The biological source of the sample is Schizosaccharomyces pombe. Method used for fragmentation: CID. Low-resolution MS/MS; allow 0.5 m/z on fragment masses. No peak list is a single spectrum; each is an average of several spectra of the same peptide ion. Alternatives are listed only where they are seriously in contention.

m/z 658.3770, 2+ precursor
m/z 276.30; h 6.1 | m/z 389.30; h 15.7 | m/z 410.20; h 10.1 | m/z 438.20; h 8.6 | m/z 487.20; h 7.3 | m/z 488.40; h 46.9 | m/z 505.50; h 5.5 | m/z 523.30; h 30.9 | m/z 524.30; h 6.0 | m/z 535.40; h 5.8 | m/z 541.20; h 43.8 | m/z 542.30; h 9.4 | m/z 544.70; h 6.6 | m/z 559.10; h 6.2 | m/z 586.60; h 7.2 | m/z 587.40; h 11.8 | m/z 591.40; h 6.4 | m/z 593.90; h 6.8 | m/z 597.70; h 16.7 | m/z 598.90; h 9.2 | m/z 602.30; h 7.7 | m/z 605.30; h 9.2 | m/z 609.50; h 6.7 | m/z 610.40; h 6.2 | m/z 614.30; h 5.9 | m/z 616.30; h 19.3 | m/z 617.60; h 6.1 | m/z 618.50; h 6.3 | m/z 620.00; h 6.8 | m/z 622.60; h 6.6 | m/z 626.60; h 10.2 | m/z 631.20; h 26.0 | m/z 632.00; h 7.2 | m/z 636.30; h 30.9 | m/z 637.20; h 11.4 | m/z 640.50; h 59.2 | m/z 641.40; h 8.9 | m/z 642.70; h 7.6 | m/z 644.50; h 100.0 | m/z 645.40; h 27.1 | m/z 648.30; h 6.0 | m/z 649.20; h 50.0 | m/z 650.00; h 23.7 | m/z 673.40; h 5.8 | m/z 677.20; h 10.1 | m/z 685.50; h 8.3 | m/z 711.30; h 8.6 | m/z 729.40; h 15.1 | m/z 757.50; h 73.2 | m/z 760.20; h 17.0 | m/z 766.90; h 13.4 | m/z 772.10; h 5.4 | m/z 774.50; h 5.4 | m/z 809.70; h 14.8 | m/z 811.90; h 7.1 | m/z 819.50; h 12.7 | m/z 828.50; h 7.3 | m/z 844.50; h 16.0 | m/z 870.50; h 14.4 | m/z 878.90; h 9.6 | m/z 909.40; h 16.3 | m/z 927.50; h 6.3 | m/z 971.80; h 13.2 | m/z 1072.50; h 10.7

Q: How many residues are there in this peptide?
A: Number of residues: 12.

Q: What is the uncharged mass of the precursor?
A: First m/z − 1.00728, then × 2: 1314.739 Da.

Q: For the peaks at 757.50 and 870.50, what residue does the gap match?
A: The gap comes to 113.00. The residue that fits is leucine or isoleucine (L/I), residue mass 113.08.

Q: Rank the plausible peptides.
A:
1. ENTTLLGVVLEK	firm

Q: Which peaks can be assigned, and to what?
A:
y2 276.30
y3 389.30
y4 488.40
b5-H2O 541.20
y5 587.40
y11++ 593.90
y6 644.50
y6 M+1 645.40
p-H2O++ 649.20
b7 729.40
y7 757.50
b8 828.50
y8 870.50
b9 927.50
y9 971.80

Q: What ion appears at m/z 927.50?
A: m/z 927.50 is identified as b9, representing the first 9 residues (ENTTLLGVV), charge 1+.

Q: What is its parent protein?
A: Uncharacterized protein C328.01c (SPAC328.01c, O14116), residues 583 to 594.